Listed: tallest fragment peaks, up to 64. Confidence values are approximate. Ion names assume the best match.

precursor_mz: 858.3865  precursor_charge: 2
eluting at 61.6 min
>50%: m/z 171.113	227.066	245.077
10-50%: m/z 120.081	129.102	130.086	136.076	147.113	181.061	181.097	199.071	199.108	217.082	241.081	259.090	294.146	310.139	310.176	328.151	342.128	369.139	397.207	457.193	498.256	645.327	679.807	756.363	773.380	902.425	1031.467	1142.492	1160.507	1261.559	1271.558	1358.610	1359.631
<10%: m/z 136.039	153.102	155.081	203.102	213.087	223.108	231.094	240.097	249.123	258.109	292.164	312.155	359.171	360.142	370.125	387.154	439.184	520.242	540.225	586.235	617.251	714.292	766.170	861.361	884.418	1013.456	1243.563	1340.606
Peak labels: y1+ +K = 147.113 | y2+ +Y = 310.176 | y3+ +S = 397.207 | y4+ +T = 498.256 | y5+ +F = 645.327 | y6+ +Q = 773.380 | y7+ +E = 902.425 | y8+ +E = 1031.467 | y9+ +E = 1160.507 | y10+ +T = 1261.559 | y11+ +P = 1358.610 | y11++ = 679.807 | b2+ +ED = 245.077 | y1-H2O+ = 129.102 | y1-NH3+ = 130.086 | y2-H2O+ = 292.164 | y6-NH3+ = 756.363 | y7-H2O+ = 884.418 | y8-H2O+ = 1013.456 | y9-H2O+ = 1142.492 | y11-H2O+ = 1340.606 | b2-H2O+ = 227.066 | a2+ = 217.082 | internal PT-CO = 171.113 | internal PT-H2O = 181.097 | internal PT = 199.108 | internal EQ-H2O = 240.097 | internal EE-H2O = 241.081 | internal FT = 249.123 | internal EQ = 258.109 | internal EE = 259.090 | internal PTE-H2O = 310.139 | internal PTE = 328.151 | internal TEE-H2O = 342.128 | internal TEE = 360.142 | internal EEQ-H2O = 369.139 | internal EEQ = 387.154 | internal PTEE = 457.193 | internal PTEEE = 586.235 | internal PTEEEQ = 714.292 | immonium F = 120.081 | immonium Y = 136.076
Leading candidate: EDLPTEEEQFTSYK
Probability correct: 99%
Mods: none
Formula: C75H110N16O30
Precursor mass error: +0.6 ppm
Intensity explained: 84%
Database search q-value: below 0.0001
Neutral mass: 1714.758 Da

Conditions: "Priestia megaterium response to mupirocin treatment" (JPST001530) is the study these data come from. This one is from Priestia megaterium NBRC 15308 = ATCC 14581. Sample details: strain: NBRC 15308 (ATCC 14581). Protease for the digest: trypsin. The experiment used Q Exactive as its mass spectrometer.